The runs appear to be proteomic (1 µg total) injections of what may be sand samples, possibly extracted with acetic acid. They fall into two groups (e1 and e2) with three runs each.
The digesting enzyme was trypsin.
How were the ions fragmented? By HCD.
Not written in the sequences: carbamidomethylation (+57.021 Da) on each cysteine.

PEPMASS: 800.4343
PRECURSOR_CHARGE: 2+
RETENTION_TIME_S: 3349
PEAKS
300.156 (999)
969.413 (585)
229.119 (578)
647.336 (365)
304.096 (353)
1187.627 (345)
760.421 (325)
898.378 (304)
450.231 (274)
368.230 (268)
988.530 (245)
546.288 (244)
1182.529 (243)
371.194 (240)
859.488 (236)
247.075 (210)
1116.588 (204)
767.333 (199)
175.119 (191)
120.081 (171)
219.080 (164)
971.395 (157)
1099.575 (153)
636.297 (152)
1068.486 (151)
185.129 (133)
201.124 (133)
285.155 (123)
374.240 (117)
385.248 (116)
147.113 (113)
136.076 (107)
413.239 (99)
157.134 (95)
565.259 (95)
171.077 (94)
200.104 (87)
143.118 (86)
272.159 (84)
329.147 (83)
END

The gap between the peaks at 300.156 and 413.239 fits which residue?
It works out to 113.083, which fits leucine or isoleucine (L/I) (residue mass 113.084).

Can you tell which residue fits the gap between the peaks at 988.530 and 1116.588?
The distance between the peaks is 128.058, which fits the residue mass of glutamine (Q), 128.059.

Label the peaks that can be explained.
mz,ion
147.11,y1+
374.24,y3+
546.29,y5+
647.34,y6+
760.42,y7+
859.49,y8+
988.53,y9+
1116.59,y10+
1187.63,y11+
229.12,b2+
300.16,b3+
413.24,b4+
201.12,a2+
272.16,a3+
385.25,a4+
157.13,AL-CO internal
185.13,AL internal
200.10,AQ internal
329.15,AQE internal
371.19,DALA internal

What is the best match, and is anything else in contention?
IDALAQEVLTGDNLK
Confidence: 0.99
Alternative assignments: none close
Probably mixed in: DMGLNVAMMADSTSR [z=2] - y1+ 175.12, b2+ 247.08, b3+ 304.10, y4+ 450.23, y5+ 565.26, y6+ 636.30, y7+ 767.33, y8+ 898.38, y9+ 969.41, y10+ 1068.49, y11+ 1182.53